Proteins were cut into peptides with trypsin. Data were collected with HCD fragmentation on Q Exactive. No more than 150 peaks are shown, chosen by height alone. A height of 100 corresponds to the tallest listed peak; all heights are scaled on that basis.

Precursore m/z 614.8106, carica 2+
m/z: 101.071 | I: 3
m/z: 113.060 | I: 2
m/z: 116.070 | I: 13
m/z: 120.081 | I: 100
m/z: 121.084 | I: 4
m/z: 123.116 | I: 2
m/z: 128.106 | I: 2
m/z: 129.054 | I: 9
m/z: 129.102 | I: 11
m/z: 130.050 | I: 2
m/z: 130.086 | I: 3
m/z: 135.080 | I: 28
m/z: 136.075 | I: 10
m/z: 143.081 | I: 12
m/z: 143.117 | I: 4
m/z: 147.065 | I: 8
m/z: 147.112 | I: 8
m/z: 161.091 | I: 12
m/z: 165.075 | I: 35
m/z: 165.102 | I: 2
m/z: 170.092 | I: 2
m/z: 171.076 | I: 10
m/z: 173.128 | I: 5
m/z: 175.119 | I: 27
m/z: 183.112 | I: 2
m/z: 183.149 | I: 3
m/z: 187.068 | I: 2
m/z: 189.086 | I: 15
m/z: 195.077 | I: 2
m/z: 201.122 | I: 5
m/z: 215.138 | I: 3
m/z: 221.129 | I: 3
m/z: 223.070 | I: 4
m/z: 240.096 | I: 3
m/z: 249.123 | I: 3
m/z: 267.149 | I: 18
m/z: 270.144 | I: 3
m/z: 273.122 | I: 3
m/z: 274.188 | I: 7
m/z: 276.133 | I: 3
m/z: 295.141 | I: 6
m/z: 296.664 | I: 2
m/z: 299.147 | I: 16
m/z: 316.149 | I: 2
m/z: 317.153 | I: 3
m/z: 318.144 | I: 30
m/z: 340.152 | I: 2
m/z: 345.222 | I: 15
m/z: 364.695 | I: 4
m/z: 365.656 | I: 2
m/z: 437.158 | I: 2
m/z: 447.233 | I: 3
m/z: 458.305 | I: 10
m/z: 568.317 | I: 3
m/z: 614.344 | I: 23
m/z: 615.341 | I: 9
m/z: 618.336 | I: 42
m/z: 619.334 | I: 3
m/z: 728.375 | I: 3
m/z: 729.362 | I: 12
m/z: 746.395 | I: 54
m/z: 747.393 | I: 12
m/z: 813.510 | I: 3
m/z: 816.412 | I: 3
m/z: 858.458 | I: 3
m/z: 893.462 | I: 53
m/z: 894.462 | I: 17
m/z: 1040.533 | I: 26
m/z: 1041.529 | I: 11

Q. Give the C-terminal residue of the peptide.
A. R (arginine).

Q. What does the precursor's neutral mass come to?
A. 1227.607 Da, which is the difference m/z − 1.00728 multiplied by 2.

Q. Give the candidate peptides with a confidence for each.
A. STFFQC[+57.0215]LAVR (0.99)

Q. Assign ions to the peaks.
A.
y1 175.119
y2 274.188
y3 345.222
y4 458.305
y5 618.336
y6 746.395
y7 893.462
y7++ 447.233
y8 1040.533
b2 189.086
y6-NH3 729.362
b2-H2O 171.076
b3-H2O 318.144
a2 161.091
internal TF-CO 221.129
internal TF 249.123
internal FF-CO 267.149
internal FQ 276.133
internal FF 295.141
imm. Q 101.071
imm. F 120.081
imm. F isotope 121.084
y5 isotope 619.334
y6 isotope 747.393
y7 isotope 894.462
y8 isotope 1041.529

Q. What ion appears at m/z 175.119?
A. The peak at m/z 175.119 is y1: the last residue (R), charge 1+.

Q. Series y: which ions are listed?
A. y1, y2, y3, y4, y5, y6, y7 and y8.

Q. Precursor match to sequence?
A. The calculated m/z is 614.8108, so the error is -0.3 ppm.

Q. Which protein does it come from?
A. ABC transporter F family member 2 (abcF2, Q8T6B7, Dictyostelium discoideum), residues 92 to 101.